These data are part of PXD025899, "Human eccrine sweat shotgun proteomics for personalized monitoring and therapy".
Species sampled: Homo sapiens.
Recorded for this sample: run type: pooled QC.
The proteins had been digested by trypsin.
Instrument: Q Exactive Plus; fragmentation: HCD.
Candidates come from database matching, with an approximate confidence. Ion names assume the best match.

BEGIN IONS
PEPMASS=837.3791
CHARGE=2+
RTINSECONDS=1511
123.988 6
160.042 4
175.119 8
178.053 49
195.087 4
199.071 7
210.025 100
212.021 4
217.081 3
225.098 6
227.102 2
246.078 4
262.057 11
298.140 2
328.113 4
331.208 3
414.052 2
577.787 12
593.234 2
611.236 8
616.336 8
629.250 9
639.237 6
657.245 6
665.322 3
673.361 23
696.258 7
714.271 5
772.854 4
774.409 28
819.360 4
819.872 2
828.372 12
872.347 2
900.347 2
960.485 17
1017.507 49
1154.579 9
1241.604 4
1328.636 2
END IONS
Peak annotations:
175.119 y1 +R
331.208 y3 +GV
616.336 y6 +PST
673.361 y7 +G
774.409 y8 +T
960.485 y9 +W
1017.507 y10 +G
1154.579 y11 +H
577.787 y11²⁺
1241.604 y12 +S
1328.636 y13 +S
772.854 y15²⁺ +SE
217.081 b2 +Q[Deamidated]S
657.245 b6
714.271 b7 +G
900.347 b8 +W
199.071 b2-H2O
328.113 b3-H2O
639.237 b6-H2O
696.258 b7-H2O
629.250 a6
872.347 a8
828.372 p-H2O²⁺
195.087 int(HG)
225.098 int(SH)
First choice: Q[Deamidated]SESSHGWTGPSTGVR [firm, 99%]
Formula: C69H104N22O27 | Bond coverage: 12 of 15 | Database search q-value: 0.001 | From protein: Filaggrin (FLG, P20930) | Residues: 802-817 | Precursor neutral mass: 1672.744 Da | Residues whose order the peaks leave open: P11-T13, G14-V15